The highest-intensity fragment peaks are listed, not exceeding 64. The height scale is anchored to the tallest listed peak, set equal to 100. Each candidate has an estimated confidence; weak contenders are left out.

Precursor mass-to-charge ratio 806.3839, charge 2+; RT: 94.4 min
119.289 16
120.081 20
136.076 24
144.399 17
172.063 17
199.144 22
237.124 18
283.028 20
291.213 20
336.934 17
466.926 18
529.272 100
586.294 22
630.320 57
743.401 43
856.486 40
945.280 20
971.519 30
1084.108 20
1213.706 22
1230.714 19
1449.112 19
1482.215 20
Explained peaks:
y4 529.272
y5 +T 630.320
y6 +L 743.401
y7 +L 856.486
y8 +D 971.519
a2 237.124
Imm-F 120.081
Imm-Y 136.076
Putative peptide: YTFDNDLLTPEQR (strong)
Theoretical neutral mass: 1610.7577 Da
Precursor error: -2.7 ppm
Bond coverage: 5 of 12
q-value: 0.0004
From protein: Phytanoyl-CoA dioxygenase, peroxisomal (PHYH, A0A671XLR8)
Location: 44-56
Taxon: Sparus aurata
Order not shown by the fragments: Y1-N5, P10-R13

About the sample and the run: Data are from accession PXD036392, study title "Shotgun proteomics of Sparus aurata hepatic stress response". The sample comes from Sparus aurata. Digestion of the proteins employed trypsin. The measurements were made on Q Exactive.